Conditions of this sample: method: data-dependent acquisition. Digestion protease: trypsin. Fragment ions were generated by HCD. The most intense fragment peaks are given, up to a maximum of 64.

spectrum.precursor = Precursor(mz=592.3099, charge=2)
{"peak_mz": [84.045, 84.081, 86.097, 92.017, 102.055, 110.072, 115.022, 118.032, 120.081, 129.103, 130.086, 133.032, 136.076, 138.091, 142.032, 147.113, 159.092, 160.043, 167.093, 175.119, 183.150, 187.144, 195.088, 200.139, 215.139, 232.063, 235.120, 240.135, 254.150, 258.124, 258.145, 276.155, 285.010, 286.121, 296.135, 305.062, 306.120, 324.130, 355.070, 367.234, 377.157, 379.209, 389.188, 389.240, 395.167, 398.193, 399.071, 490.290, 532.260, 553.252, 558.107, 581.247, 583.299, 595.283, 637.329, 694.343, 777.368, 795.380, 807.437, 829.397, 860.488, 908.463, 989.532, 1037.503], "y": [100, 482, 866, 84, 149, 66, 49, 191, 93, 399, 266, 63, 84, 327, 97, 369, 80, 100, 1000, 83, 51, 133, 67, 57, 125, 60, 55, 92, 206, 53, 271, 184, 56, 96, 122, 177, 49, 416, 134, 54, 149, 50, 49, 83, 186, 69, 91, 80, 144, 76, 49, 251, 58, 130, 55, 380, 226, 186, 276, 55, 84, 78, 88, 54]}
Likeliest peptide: H[Carbamidomethyl]EAWITLEK (favoured, 65%); else [Carbamidomethyl]-HEAWITLEK (outside chance, 25%)
Observed mass: 1182.605 Da
Labelled peaks for the first candidate: 147.113 -> y1, 276.155 -> y2, 389.240 -> y3, 490.290 -> y4, 860.488 -> y7, 989.532 -> y8, 324.130 -> b2, 395.167 -> b3, 581.247 -> b4, 795.380 -> b6, 398.193 -> b6++, 908.463 -> b7, 1037.503 -> b8, 129.103 -> y1-H2O, 130.086 -> y1-NH3, 258.145 -> y2-H2O, 306.120 -> b2-H2O, 377.157 -> b3-H2O, 777.368 -> b6-H2O, 389.188 -> b6-H2O++, 167.093 -> a1, 296.135 -> a2, 553.252 -> a4, 583.299 -> parent-H2O++, 187.144 -> internal IT-CO, 215.139 -> internal IT, 258.124 -> internal AW, 84.045 -> immonium E-H2O, 84.081 -> immonium K-NH3, 86.097 -> immonium L/I, 102.055 -> immonium E, 110.072 -> immonium H, 159.092 -> immonium W